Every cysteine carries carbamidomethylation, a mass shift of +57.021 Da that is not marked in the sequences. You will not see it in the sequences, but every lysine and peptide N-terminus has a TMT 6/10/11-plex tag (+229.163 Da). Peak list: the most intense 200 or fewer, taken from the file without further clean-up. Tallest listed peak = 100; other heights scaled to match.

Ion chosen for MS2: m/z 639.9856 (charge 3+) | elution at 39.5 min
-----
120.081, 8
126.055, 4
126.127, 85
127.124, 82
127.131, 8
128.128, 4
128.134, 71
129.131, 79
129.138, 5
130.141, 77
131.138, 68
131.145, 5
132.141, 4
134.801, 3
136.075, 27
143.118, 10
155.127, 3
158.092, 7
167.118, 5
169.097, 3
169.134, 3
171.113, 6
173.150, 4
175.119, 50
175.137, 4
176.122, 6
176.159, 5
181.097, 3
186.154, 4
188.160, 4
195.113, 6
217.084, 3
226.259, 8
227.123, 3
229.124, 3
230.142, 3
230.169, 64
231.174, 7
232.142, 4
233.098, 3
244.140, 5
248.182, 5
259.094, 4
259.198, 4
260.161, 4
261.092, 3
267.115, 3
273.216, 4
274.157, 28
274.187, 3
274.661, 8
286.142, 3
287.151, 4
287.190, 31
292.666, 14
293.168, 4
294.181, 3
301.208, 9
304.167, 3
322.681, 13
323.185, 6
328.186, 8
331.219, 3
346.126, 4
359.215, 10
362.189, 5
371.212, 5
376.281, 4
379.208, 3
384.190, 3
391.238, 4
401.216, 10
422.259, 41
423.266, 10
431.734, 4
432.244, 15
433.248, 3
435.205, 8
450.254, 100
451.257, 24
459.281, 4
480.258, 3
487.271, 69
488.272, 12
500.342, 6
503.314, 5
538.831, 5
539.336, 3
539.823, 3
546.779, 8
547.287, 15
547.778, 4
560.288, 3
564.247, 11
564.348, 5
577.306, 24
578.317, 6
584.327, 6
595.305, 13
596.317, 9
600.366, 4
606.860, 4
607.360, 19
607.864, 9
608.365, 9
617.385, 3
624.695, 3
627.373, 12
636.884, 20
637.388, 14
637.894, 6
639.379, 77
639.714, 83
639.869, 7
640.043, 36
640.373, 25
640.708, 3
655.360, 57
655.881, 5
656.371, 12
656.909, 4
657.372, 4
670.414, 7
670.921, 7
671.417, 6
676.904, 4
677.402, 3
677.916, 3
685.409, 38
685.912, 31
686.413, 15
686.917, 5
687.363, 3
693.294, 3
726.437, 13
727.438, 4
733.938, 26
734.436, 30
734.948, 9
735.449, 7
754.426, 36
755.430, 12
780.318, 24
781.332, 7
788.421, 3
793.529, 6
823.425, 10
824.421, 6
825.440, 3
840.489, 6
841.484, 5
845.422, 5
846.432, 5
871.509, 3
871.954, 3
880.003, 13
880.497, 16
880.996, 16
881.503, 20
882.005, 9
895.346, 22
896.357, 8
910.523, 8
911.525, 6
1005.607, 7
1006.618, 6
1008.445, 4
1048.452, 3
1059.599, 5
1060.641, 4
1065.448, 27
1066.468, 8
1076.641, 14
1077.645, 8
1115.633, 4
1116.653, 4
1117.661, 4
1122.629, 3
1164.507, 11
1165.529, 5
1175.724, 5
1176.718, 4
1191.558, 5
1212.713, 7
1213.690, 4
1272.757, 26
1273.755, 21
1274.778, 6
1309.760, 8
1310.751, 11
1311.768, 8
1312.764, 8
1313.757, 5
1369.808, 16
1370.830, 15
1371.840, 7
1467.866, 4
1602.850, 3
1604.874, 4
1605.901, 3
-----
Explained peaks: 175.12 y1 +R, 435.21 y3 +ME, 564.25 y4 +E, 693.29 y5 +E, 780.32 y6 +S, 895.35 y7 +D, 1008.45 y8 +L, 1065.45 y9 +G, 1164.51 y10 +V, 359.22 b1 +E, 487.27 b2 +Q, 584.33 b3 +P, 655.36 b4 +A, 754.43 b5 +V, 910.52 b7 +VG, 158.09 y1-NH3, 1005.61 b8-H2O, 331.22 a1, 459.28 a2, 726.44 a5, 346.13 int. SEE, 230.17 intact tag, 126.13 reporter ion, 127.12 reporter ion, 127.13 reporter ion, 128.13 reporter ion, 128.13 reporter ion, 129.13 reporter ion, 129.14 reporter ion, 130.14 reporter ion, 131.14 reporter ion, 131.15 reporter ion, 132.14 reporter ion isotope, 176.12 y1 isotope, 231.17 intact tag isotope, 488.27 b2 isotope, 727.44 a5 isotope, 755.43 b5 isotope, 896.36 y7 isotope, 911.53 b7 isotope, 1006.62 b8-H2O isotope
Peptide: EQPAVVGLDSEEMER 99%
Monoisotopic mass: 1916.9352 Da | Error: -0.1 ppm | Matched intensity: 39% | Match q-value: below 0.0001 | Protein match: mRNA-decapping enzyme 1A (DCP1A, Q9NPI6) | Protein positions: 230-244 | Taxon: Homo sapiens | Precursor neutral mass: 1916.935 Da | Order not shown by the fragments: M13-E14

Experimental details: Origin (species): Homo sapiens. Sample details: strain: SaOS-2; material: osteosarcoma cells; tmt mix: MST4 overexpression and empty vector control, three replicates each. Enzymatic digestion was performed using trypsin. For these measurements the instrument was Orbitrap Fusion and fragmentation was done by HCD.